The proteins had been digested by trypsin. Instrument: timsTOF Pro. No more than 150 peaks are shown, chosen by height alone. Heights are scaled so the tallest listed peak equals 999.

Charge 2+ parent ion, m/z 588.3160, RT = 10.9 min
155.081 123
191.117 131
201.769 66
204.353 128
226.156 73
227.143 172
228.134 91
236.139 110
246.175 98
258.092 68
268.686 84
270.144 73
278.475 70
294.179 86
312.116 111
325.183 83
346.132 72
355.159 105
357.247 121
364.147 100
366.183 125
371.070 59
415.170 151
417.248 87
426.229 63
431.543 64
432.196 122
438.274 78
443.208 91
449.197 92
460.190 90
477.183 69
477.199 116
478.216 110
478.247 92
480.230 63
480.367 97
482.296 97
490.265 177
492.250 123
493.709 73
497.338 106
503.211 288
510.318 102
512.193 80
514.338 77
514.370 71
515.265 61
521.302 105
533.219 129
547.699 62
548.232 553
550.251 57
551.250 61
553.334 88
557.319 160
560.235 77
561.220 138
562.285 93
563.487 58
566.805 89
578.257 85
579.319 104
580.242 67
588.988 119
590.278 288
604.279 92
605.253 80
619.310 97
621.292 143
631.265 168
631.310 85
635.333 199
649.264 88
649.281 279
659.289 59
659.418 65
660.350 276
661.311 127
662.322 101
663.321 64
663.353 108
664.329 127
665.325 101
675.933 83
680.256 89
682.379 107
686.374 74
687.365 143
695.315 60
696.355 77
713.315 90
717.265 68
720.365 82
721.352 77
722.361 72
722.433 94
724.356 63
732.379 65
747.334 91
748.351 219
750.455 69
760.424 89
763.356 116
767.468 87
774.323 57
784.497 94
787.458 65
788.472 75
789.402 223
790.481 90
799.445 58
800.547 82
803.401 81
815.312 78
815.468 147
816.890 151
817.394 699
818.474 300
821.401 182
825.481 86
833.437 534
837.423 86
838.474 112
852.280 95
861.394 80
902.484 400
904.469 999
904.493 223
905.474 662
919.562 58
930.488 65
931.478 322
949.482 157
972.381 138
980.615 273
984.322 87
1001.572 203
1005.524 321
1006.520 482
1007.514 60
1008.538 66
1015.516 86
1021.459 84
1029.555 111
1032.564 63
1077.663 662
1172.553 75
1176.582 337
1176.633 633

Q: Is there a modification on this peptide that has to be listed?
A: Yep: carbamidomethylation on the N-terminus.

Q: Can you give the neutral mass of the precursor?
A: Taking the proton mass 1.00728 off the m/z and then multiplying by 2 gives 1174.617 Da.

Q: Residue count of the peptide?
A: Length: 10 residues.

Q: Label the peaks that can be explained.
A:
904.469: y8
905.474: y8 M+1
833.437: y7
1005.524: y9
748.351: b6
490.265: b4
227.143: y2-NH3
557.319: y5
357.247: y3
579.319: parent-H2O++
619.310: b5
325.183: b3-H2O
686.374: y6
226.156: y2-H2O

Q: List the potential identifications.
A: (cam)-LTAFEEAIPK
Probability correct: 90%

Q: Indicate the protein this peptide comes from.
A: Aspartyl aminopeptidase (Dnpep, Q9Z2W0), residues 328 to 337 (shared; other genes: 1).

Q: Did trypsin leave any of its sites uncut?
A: No missed cleavages.

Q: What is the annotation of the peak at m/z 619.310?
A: Peak at m/z 619.310, assigned b5: the first 5 residues (LTAFE), charge 1+.